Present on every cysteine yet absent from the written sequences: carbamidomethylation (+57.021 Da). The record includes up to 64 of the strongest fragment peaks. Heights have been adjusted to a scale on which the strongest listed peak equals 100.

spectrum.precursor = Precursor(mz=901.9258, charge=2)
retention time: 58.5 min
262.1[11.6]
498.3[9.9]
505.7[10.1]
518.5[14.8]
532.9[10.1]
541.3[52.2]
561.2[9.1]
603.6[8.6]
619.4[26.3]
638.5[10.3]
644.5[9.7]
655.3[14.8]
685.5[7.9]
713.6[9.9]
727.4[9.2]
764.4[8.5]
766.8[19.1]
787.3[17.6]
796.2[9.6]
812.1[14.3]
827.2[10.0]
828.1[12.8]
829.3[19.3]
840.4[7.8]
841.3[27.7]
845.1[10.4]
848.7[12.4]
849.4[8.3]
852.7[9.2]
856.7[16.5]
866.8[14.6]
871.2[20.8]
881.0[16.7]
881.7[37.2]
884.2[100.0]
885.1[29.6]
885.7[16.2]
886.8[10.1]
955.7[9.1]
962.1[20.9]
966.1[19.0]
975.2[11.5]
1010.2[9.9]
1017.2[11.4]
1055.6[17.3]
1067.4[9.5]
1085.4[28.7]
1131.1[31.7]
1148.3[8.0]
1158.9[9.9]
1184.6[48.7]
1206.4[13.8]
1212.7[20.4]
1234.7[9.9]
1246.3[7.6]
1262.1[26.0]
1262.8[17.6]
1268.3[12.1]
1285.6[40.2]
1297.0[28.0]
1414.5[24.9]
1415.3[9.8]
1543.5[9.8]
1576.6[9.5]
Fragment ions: 619.4 [y5], 1148.3 [y9], 1262.8 [y10], 541.3 [b5], 655.3 [b6], 841.3 [b7], 1085.4 [b9], 1184.6 [b10], 1285.6 [b11], 1414.5 [b12], 1543.5 [b13], 638.5 [b6-NH3], 1067.4 [b9-H2O], 1415.3 [b12 iso1]
Possible sequences:
#1 AQIDINWDEVTEEQL | 0.99
Elemental formula: C78H119N19O30 | Matched intensity: 29% | Cleavages seen: 8 of 14 | Specificity: one end was not made by the enzyme | Residues whose order the peaks leave open: A1-I5, D8-E9, Q14-L15

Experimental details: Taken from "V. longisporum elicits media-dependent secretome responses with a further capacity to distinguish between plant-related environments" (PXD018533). Sample from Verticillium longisporum. Experimental condition: strain: Vl43; material: culture supernatant (exoproteome); medium: simulated xylem medium; time: 4 days in test medium after 4 days pre-culture. Proteins were subjected to digestion with trypsin. Fragment spectra were generated by CID and measured on LTQ Orbitrap Velos. Low-resolution MS/MS; allow 0.5 m/z on fragment masses.